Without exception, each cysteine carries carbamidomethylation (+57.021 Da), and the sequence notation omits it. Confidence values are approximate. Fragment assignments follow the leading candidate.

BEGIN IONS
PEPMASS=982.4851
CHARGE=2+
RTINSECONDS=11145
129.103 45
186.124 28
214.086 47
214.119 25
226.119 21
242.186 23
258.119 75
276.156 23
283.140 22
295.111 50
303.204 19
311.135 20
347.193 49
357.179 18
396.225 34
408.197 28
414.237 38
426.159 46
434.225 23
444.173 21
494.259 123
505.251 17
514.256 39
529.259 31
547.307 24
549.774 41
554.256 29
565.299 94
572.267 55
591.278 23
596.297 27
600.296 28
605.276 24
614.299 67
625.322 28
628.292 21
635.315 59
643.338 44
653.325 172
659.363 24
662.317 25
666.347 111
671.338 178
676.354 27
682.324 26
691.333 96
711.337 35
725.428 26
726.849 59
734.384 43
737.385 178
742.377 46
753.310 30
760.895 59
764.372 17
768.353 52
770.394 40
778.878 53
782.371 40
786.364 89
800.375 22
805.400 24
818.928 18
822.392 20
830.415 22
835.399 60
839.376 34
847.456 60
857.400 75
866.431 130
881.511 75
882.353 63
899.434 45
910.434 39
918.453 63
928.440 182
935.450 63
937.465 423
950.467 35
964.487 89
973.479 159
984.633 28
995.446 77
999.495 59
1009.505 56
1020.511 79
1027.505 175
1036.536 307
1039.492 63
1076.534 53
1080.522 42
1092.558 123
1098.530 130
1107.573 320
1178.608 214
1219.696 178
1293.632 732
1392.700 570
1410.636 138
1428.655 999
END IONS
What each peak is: 129.103 [y1-H2O] | 276.156 [y2] | 311.135 [b4-H2O] | 347.193 [y3] | 357.179 [internal-VDAA] | 414.237 [internal-ADKV] | 426.159 [b5-H2O] | 444.173 [b5] | 494.259 [y4] | 505.251 [b11-H2O 2+] | 514.256 [b11 2+] | 549.774 [b12 2+] | 554.256 [b6-H2O] | 565.299 [y5] | 572.267 [b6] | 614.299 [b13 2+] | 643.338 [a7] | 653.325 [b7-H2O] | 666.347 [y6] | 671.338 [b7] | 691.333 [b15-H2O 2+] | 726.849 [b16-H2O 2+] | 737.385 [y7] | 760.895 [y15 2+] | 768.353 [b8-H2O] | 786.364 [b8] | 857.400 [b9] | 866.431 [y8] | 910.434 [b10-H2O] | 928.440 [b10] | 937.465 [y9] | 973.479 [parent-H2O 2+] | 1009.505 [b11-H2O] | 1027.505 [b11] | 1036.536 [y10] | 1080.522 [b12-H2O] | 1107.573 [y11] | 1178.608 [y12] | 1293.632 [y13] | 1392.700 [y14]
Rank 1: EGAADKVDAAVAEATAFAEK
Chance of being right: 0.99
Elemental formula: C84H134N22O32
Mass error: +1.1 ppm
Intensity explained: 58%
Bonds covered: 14 of 19
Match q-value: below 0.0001
Neutral mass: 1962.956 Da
Order taken from the database: E1-D5, E19-K20

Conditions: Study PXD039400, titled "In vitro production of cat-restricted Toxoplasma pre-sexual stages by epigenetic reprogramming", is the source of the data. Species in the dataset: Homo sapiens and Toxoplasma gondii RH. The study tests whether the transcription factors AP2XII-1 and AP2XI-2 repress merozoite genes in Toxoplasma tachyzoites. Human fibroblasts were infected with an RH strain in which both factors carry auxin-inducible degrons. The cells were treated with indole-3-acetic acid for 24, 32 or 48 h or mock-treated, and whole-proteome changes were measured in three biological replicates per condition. Recorded for this sample: strain: RH AP2XII-1 mAID / AP2XI-2 mAID; material: infected human foreskin fibroblast cells; genotype: AP2XII-1 and AP2XI-2 conditional double knockdown (auxin-inducible degron); treatment: indole-3-acetic acid (AP2 depletion); time: 48 h; medium: DMEM with 10% fetal bovine serum. Proteins were proteolysed with trypsin. The instrument used was Q Exactive HF.